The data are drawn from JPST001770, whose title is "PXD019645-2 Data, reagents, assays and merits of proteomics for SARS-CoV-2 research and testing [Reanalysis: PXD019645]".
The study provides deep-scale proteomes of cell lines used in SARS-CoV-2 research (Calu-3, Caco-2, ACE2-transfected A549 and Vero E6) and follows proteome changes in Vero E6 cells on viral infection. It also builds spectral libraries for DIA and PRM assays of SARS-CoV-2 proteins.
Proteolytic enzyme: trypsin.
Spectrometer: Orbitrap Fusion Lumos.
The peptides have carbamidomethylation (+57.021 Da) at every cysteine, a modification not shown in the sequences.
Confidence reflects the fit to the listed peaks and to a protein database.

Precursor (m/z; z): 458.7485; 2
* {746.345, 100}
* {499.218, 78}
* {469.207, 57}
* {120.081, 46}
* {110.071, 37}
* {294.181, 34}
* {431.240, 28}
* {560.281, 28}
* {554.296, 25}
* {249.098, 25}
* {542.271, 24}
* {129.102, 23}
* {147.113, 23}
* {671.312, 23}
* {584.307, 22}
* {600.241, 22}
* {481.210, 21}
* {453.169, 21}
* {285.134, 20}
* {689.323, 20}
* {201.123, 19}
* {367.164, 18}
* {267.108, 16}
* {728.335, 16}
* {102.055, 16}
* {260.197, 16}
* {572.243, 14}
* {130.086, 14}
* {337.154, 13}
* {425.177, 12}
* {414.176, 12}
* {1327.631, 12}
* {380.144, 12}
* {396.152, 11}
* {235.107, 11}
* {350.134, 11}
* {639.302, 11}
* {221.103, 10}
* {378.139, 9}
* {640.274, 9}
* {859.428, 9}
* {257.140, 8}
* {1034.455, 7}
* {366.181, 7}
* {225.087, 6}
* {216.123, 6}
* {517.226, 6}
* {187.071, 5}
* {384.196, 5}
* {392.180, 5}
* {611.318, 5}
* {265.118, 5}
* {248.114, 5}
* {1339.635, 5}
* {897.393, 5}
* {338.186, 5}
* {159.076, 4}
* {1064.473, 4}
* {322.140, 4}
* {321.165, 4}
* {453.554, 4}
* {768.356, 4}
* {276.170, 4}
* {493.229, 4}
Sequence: DKLEHFK (0.70); else KIDEHFK (0.05); else none of these (0.25)
More than one peptide fits the precursor and some of the fragments.
Measured neutral mass: 915.482 Da
Assignments (best match):
* {746.345, 100} ?
* {499.218, 78} ?
* {469.207, 57} ?
* {120.081, 46} Imm-F
* {110.071, 37} Imm-H
* {294.181, 34} y2
* {431.240, 28} y3
* {560.281, 28} y4
* {554.296, 25} ?
* {249.098, 25} ?
* {542.271, 24} y4-H2O
* {129.102, 23} y1-H2O
* {147.113, 23} y1
* {671.312, 23} ?
* {584.307, 22} ?
* {600.241, 22} ?
* {481.210, 21} ?
* {453.169, 21} ?
* {285.134, 20} ?
* {689.323, 20} ?
* {201.123, 19} ?
* {367.164, 18} ?
* {267.108, 16} ?
* {728.335, 16} ?
* {102.055, 16} Imm-E
* {260.197, 16} ?
* {572.243, 14} ?
* {130.086, 14} y1-NH3
* {337.154, 13} ?
* {425.177, 12} ?
* {414.176, 12} EHF internal
* {1327.631, 12} ?
* {380.144, 12} ?
* {396.152, 11} ?
* {235.107, 11} ?
* {350.134, 11} ?
* {639.302, 11} ?
* {221.103, 10} ?
* {378.139, 9} ?
* {640.274, 9} ?
* {859.428, 9} ?
* {257.140, 8} ?
* {1034.455, 7} ?
* {366.181, 7} ?
* {225.087, 6} ?
* {216.123, 6} ?
* {517.226, 6} ?
* {187.071, 5} ?
* {384.196, 5} ?
* {392.180, 5} ?
* {611.318, 5} ?
* {265.118, 5} ?
* {248.114, 5} ?
* {1339.635, 5} ?
* {897.393, 5} ?
* {338.186, 5} ?
* {159.076, 4} ?
* {1064.473, 4} ?
* {322.140, 4} ?
* {321.165, 4} ?
* {453.554, 4} ?
* {768.356, 4} ?
* {276.170, 4} y2-H2O
* {493.229, 4} ?